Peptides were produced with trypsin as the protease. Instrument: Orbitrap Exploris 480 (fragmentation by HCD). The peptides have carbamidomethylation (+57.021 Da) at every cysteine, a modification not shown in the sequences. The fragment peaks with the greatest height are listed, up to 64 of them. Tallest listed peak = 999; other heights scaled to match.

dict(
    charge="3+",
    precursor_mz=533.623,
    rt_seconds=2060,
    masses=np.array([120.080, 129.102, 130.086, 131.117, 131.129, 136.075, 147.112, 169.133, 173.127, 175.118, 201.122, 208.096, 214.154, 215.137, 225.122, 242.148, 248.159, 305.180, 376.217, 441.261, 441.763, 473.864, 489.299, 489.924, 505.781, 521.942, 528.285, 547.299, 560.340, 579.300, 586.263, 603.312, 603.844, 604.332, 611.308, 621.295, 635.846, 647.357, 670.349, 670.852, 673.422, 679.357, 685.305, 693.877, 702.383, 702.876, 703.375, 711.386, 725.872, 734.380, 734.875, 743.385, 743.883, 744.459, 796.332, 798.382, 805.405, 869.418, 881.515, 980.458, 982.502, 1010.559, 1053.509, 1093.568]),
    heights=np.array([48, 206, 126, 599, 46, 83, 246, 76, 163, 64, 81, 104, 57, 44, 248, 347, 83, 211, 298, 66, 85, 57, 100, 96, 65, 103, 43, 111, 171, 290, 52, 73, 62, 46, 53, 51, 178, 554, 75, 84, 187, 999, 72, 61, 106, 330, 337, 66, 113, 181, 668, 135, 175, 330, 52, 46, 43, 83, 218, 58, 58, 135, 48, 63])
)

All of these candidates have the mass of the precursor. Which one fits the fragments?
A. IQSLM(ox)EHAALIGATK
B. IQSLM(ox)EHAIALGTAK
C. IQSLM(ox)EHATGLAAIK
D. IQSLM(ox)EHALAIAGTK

D fits best. Compare the matched b and y ions: 15 for A, 15 for B, 13 for C and 17 for D.

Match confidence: 99%
Peak labels: 147.112 [y1], 248.159 [y2], 305.180 [y3], 376.217 [y4], 489.299 [y5], 560.340 [y6], 673.422 [y7], 744.459 [y8], 881.515 [y9], 441.261 [y9^2], 1010.559 [y10], 505.781 [y10^2], 579.300 [y11^2], 635.846 [y12^2], 679.357 [y13^2], 743.385 [y14^2], 242.148 [b2], 129.102 [y1-H2O], 130.086 [y1-NH3], 547.299 [y11-CH4SO^2], 603.844 [y12-CH4SO^2], 647.357 [y13-CH4SO^2], 670.349 [y13-H2O^2], 711.386 [y14-CH4SO^2], 734.380 [y14-H2O^2], 734.875 [y14-NH3^2], 225.122 [b2-NH3], 603.312 [b11-H2O^2], 214.154 [a2], 173.127 [int SL-CO], 201.122 [int SL], 670.852 [y13-H2O^2 M+1], 743.883 [y14^2 M+1]